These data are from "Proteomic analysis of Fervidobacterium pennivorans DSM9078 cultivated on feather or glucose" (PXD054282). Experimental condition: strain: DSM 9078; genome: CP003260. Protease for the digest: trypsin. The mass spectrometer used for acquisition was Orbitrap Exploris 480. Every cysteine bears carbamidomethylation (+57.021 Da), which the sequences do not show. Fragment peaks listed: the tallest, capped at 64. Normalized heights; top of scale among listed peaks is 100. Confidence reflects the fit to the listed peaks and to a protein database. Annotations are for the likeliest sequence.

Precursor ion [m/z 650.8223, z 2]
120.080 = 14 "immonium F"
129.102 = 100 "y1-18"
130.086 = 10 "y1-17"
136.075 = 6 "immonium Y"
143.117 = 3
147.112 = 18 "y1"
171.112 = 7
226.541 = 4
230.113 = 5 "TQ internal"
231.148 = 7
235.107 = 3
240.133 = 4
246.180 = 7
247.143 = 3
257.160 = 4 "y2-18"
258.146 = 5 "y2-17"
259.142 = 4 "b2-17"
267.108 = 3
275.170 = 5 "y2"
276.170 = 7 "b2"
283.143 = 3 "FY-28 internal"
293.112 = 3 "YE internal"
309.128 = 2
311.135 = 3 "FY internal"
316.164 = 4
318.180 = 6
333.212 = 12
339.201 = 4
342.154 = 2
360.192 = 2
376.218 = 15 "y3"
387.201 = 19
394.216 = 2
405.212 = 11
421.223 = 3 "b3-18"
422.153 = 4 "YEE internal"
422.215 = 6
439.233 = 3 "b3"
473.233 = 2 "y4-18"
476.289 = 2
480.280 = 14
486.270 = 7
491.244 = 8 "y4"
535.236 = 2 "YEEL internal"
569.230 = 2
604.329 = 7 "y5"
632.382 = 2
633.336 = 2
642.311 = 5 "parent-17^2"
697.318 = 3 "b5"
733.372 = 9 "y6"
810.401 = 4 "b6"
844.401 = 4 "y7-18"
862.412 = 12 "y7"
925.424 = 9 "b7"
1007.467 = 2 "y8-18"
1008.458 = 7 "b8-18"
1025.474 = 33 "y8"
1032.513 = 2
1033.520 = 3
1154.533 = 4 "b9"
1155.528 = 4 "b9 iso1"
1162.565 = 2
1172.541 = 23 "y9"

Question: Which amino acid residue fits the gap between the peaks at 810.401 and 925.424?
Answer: Peak-to-peak difference 115.023; matches aspartate (D), residue mass 115.027.

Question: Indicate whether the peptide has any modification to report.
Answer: Modifications to report: none.

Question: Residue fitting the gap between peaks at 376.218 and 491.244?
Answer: Measured gap 115.026 versus residue mass 115.027: a match to aspartate (D).

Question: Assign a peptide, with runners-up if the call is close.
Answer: KFYEELDTQK
Conf.: firm